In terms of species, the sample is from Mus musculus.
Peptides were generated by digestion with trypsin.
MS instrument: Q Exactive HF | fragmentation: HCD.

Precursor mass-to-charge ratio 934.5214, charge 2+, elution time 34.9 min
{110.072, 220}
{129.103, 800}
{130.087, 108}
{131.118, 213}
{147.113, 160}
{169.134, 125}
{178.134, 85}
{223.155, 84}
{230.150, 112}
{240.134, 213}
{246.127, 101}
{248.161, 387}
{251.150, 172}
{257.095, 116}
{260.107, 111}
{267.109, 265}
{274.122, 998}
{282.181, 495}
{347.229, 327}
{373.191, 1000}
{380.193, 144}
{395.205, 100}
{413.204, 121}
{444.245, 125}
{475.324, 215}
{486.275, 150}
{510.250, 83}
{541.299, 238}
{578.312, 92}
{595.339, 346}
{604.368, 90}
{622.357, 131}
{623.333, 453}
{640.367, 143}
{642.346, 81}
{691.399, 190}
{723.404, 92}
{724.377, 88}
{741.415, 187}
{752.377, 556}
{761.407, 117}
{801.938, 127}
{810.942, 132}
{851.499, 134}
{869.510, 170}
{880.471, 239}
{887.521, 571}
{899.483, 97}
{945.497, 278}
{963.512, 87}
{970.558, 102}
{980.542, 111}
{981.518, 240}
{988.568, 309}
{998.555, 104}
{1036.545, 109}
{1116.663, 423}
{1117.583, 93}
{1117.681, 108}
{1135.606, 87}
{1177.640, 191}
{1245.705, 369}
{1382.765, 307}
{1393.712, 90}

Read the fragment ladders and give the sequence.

The precursor at m/z 934.5214, charge 2+, has a neutral mass of 1867.028 Da.

y ions: C-terminus first, starting mass water plus a proton (19.018):
y1 147.113: +128.095 = K
y2 248.161: +101.048 = T
y3 347.229: +99.068 = V
y4 475.324: +128.095 = K
y5 604.368: +129.044 = E
y6 691.399: +87.031 = S
y8 887.521: +196.122 = a mass that would fit P + V
y9 988.568: +101.047 = T
y10 1116.663: +128.095 = K
y11 1245.705: +129.042 = E
y12 1382.765: +137.060 = H
Step from the last y ion to MH+: 485.27 = a gap of unknown composition

b series, reading in from the N-terminus, initial value a proton (1.007):
b2 274.122: +273.115 = a mass that would fit C(+57.02) + L/I, or S + W
b3 373.191: +99.069 = V
b4 486.275: +113.084 = L/I
b5 623.333: +137.058 = H
b6 752.377: +129.044 = E
b7 880.471: +128.094 = K
b8 981.518: +101.047 = T
b10 1177.640: +196.122 = a mass that would fit P + V
b12 1393.712: +216.072 = a mass that would fit D + T, or E + S

These steps get as far as <273.115>VLHEKT<196.122>SEKVTK, leaving the gaps open. Any L could be I.

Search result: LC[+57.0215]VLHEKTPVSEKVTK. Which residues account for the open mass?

273.115: LC[+57.0215], 273.115 by calculation
196.122: PV, 196.121 by calculation
The peptide's calculated mass is 1867.024 Da.

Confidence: 0.99
Peak identities:
mz,ion
110.072,immonium H
129.103,y1-H2O
130.087,y1-NH3
147.113,y1
223.155,int LH-CO
230.150,y2-H2O
246.127,a2
248.161,y2
251.150,int LH
260.107,int C[+57.0215]V
267.109,int HE
274.122,b2
347.229,y3
373.191,b3
380.193,int LHE
395.205,int HEK
413.204,int PVSE
444.245,int VSEK
475.324,y4
486.275,b4
510.250,int C[+57.0215]VLH
541.299,int PVSEK
595.339,a5
604.368,y5
623.333,b5
640.367,int PVSEKV
691.399,y6
724.377,a6
752.377,b6
761.407,b13^2
801.938,b14-H2O^2
810.942,b14^2
869.510,y8-H2O
880.471,b7
887.521,y8
963.512,b8-H2O
970.558,y9-H2O
981.518,b8
988.568,y9
1116.663,y10
1177.640,b10
1245.705,y11
1382.765,y12
1393.712,b12